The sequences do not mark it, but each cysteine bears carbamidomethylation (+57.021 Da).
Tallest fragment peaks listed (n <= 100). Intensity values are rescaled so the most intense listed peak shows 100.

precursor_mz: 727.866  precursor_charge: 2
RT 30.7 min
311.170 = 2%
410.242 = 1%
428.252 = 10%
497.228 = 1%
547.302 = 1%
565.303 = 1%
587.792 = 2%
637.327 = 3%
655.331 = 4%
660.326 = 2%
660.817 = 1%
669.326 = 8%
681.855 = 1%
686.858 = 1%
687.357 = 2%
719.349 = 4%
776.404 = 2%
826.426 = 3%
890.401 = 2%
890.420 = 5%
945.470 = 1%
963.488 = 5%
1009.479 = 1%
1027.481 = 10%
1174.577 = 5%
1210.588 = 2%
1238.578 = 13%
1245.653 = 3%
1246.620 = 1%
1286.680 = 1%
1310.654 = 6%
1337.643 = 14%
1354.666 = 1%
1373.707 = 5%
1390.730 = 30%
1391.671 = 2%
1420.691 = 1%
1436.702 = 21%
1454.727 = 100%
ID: QLMRVM[+15.9949]DHPNVV
Certainty: 0.45
Lower-ranked matches: QLM[+15.9949]RVMDHPNVV (prob. 0.45)
The doubt is over which residue is modified.
Fragment ions under the best match: 311.170 int PNV, 410.242 y4-H2O, 428.252 y4, 565.303 y5, 660.326 b11-H2O 2+, 660.817 b11-NH3 2+, 669.326 b11 2+, 719.349 precursor-NH3 2+, 826.426 b7-CH4SO, 890.420 b7, 963.488 b8-CH4SO, 1027.481 b8, 1174.577 b10-CH4SO, 1210.588 a10, 1238.578 b10, 1337.643 b11, 1454.727 precursor

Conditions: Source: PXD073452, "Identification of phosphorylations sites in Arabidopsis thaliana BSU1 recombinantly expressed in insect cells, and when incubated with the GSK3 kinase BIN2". Species: Arabidopsis thaliana. Digestion of the proteins employed chymotrypsin.